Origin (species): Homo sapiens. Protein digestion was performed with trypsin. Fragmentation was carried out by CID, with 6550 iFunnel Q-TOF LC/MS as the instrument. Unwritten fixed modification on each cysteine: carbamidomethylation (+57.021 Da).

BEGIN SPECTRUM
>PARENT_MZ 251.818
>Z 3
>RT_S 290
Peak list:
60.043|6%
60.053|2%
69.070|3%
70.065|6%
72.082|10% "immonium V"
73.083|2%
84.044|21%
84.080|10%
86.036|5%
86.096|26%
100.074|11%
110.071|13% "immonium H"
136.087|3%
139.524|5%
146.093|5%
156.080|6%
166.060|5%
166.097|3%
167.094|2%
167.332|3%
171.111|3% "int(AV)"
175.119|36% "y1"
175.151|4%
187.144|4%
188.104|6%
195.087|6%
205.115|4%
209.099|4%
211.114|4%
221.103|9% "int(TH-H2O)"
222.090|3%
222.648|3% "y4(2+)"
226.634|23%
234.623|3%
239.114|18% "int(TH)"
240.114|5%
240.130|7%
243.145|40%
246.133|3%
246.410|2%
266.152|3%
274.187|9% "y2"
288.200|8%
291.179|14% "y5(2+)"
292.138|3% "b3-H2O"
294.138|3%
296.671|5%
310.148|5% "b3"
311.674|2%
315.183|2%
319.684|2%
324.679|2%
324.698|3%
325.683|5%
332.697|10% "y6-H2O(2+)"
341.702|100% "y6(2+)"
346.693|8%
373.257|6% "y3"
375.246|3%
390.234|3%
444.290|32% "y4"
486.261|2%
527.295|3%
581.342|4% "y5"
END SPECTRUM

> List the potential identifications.
ATHAVVR, probability 99%